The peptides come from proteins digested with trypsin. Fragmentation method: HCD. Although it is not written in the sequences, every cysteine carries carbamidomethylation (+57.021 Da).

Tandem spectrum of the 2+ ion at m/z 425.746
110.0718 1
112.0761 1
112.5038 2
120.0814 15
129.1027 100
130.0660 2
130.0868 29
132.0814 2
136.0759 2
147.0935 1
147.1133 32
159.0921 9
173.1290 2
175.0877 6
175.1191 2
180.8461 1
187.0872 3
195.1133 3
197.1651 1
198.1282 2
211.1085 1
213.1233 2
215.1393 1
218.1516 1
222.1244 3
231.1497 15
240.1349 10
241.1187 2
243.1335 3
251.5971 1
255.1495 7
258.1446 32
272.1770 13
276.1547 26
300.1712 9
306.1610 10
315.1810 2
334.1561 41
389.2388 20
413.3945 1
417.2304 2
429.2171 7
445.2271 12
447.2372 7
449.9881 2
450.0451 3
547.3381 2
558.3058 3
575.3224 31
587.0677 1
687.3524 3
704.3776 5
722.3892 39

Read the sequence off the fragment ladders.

Neutral precursor mass: 849.477 Da, from m/z 425.746 at charge 2+.

Start at 19.018 (water plus a proton) and follow the y series from the C-terminus:
y1 147.1133: +128.0955 = K
y2 276.1547: +129.0414 = maybe E
y3 389.2388: +113.0841 = L/I
y4 575.3224: +186.0836 = W
y5 722.3892: +147.0668 = F
Difference between MH+ and the last y ion: 128.10 = K

From these steps alone: KFWL<gap 129.0414>K. Any L could be I.

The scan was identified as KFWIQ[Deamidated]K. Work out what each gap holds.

Q[Deamidated] weighs 129.043, for the gap of 129.0414.
Calculated mass 849.475 Da; observed 849.477 Da.

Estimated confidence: 0.99
Labelled peaks: 120.08: F immonium, 129.10: y1-18, 130.09: y1-17, 147.11: y1, 159.09: W immonium, 215.14: int(IQ[Deamidated]-28), 243.13: int(IQ[Deamidated]), 258.14: y2-18, 272.18: int(WI-28), 276.15: y2, 300.17: int(WI), 306.16: int(FW-28), 334.16: int(FW), 389.24: y3, 417.23: parent-17^2, 429.22: int(WIQ[Deamidated]), 445.23: b3-17, 447.24: int(FWI), 558.31: b4-17, 575.32: y4, 687.35: b5-17, 704.38: b5, 722.39: y5